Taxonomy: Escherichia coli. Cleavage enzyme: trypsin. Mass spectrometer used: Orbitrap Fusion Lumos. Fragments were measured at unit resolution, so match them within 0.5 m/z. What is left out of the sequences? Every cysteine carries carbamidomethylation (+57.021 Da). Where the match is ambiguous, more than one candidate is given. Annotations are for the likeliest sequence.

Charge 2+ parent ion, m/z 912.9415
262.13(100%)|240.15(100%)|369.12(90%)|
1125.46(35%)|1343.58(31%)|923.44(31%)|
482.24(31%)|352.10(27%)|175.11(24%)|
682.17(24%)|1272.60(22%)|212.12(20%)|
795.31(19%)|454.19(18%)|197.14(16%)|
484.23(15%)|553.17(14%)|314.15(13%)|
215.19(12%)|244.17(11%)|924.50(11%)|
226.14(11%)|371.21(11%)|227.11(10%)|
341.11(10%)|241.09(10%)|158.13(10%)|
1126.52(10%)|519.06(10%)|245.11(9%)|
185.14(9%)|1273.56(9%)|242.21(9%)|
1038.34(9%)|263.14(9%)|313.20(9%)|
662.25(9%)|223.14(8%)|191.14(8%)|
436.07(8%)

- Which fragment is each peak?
  175.11: y1 +R
262.13: y2 +S
795.31: y7
923.44: y8 +K
1038.34: y9 +D
1125.46: y10 +S
1272.60: y11 +F
1343.58: y12 +A
240.15: b2 +[-17.0265]-QQ
369.12: b3 +E
482.24: b4 +I
553.17: b5 +A
158.13: y1-NH3
244.17: y2-H2O
223.14: b2-NH3
352.10: b3-NH3
212.12: a2
341.11: a3
454.19: a4
682.17: y6 or b6-H2O
924.50: y8 13C
1273.56: y11 13C

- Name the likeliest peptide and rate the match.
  {"[-17.0265]-QQEIAFSDKLYAADSR": "99%"}

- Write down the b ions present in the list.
  b2, b3, b4 and b5.

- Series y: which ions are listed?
  y1, y2, y7, y8, y9, y10, y11 and y12.

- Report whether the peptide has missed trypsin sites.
  Yes; the enzyme missed 1, after K9.